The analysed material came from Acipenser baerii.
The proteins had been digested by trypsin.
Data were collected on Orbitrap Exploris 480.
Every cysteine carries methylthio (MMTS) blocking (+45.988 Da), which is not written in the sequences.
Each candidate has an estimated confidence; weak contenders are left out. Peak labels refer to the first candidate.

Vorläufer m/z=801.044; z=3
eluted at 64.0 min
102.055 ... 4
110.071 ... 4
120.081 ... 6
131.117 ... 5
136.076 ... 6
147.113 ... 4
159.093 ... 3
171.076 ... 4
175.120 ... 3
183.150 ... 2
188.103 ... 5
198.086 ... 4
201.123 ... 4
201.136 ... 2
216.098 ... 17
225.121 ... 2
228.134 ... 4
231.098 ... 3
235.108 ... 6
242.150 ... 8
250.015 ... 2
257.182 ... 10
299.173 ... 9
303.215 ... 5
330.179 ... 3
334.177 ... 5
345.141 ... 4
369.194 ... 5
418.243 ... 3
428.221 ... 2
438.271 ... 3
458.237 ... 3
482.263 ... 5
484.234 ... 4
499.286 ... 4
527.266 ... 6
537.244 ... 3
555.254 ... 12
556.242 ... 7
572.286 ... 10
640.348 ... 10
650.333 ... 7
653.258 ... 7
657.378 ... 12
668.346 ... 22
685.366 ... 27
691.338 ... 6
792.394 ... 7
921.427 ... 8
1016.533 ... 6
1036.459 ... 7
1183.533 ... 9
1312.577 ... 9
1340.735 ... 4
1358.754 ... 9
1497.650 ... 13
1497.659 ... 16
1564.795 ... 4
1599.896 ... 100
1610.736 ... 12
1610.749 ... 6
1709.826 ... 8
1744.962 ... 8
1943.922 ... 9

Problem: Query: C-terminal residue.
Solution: Lysine, i.e. K.

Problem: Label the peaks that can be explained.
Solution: 147.113 y1, 303.215 y2, 418.243 y3, 691.338 y6, 792.394 y7, 921.427 y8, 1036.459 y9, 1183.533 y10, 1312.577 y11, 1497.650 y13, 1610.736 y14, 1709.826 y15, 1943.922 y17, 216.098 b2, 345.141 b3, 572.286 y5-H2O, 198.086 b2-H2O, 188.103 a2, 299.173 internal-LGQ, 334.177 internal-SFV, 102.055 immonium E, 120.081 immonium F

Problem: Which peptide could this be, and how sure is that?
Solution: NTEISFVLGQEFDETTGDDRK
Chance of being right: 99%

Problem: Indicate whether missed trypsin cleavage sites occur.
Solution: 1 missed, following R20.